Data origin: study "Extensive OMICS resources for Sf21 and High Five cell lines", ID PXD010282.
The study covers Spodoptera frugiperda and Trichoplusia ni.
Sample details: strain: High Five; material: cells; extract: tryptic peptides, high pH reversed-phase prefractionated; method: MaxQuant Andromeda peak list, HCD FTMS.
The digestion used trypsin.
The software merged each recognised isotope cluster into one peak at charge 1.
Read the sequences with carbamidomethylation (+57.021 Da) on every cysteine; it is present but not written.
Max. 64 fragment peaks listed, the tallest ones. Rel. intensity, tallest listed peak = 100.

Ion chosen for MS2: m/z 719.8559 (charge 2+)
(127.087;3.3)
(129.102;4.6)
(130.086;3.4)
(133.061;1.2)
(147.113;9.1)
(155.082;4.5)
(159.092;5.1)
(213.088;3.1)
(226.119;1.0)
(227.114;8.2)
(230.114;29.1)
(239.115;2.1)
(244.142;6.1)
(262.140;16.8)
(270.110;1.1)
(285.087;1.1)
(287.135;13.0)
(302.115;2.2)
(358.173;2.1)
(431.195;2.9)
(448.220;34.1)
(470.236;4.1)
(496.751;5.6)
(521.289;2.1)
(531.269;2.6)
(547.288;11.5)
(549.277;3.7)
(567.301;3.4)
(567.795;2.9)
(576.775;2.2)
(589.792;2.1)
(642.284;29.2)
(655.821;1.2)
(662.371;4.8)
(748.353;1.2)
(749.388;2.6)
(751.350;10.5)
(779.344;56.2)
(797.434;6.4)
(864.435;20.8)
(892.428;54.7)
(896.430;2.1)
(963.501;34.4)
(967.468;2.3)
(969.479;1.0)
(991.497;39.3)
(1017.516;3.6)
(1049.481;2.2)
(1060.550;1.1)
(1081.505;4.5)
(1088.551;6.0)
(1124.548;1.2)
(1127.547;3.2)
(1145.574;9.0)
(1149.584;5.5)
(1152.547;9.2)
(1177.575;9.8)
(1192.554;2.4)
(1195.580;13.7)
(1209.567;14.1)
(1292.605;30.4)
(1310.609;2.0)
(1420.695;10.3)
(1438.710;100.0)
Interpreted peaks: {"129.102": "y1-H2O", "130.086": "y1-NH3", "147.113": "y1", "159.092": "Imm-W", "227.114": "b2-NH3", "244.142": "b2", "262.140": "y2", "302.115": "internal-WD", "431.195": "y3-NH3", "448.220": "y3", "470.236": "b4", "547.288": "y4", "642.284": "b6", "751.350": "a7", "779.344": "b7", "797.434": "y6", "864.435": "a8", "892.428": "b8", "963.501": "a9", "969.479": "y8", "991.497": "b9", "1081.505": "y9-NH3", "1149.584": "a10", "1177.575": "b10", "1195.580": "y10", "1292.605": "b11", "1438.710": "parent"}
Matches: {"SRPEGDHLVWDK": "99%"}
Mods: none; Elemental formula: C63H95N19O20; Error: -2.0 ppm; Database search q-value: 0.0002; Organism: Trichoplusia ni; Precursor neutral mass: 1437.697 Da